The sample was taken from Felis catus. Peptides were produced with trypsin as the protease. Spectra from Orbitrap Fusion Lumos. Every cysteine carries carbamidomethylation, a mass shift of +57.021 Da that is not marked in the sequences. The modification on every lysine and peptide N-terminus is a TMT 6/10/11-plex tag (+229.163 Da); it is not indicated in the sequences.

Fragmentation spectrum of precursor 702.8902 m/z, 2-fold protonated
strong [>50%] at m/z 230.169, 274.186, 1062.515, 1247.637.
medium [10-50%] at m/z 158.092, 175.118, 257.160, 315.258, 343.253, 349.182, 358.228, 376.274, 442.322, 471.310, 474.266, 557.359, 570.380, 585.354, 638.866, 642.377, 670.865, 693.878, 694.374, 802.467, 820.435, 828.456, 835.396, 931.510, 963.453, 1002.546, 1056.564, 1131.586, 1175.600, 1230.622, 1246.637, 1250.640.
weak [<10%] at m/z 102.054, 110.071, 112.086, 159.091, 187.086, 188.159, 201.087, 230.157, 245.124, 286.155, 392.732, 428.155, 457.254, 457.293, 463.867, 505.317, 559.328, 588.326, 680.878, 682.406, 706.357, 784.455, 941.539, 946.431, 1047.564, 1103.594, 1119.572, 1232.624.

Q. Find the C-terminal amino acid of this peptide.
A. Arginine, R.

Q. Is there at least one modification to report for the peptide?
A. No reportable modification.

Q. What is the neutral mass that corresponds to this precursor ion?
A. Taking the proton mass 1.00728 off the m/z and then multiplying by 2 gives 1403.766 Da.

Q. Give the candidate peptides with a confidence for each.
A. IVQMTEAEVR, 99%

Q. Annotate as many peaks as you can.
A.
230.169,tag ion
1062.515,y9
274.186,y2
175.118,y1
1131.586,b8
343.253,b1
315.258,a1
570.380,b3
474.266,y4
1002.546,b7
931.510,b6
694.374,precursor-NH3^2+
963.453,y8
442.322,b2
693.878,precursor-H2O^2+
158.092,y1-NH3
257.160,y2-NH3
835.396,y7
802.467,b5
946.431,y8-NH3
784.455,b5-H2O
1103.594,a8
102.054,immonium E
201.087,int(EA)
112.086,immonium R-NH3
Further peaks fit a co-eluting peptide: INQGWLDSSR (2+, m/z 702.87): y3 349.182, b2 457.293, b3 585.354, b4 642.377, b5 828.456, b6 941.539, b7 1056.564, b9 1230.622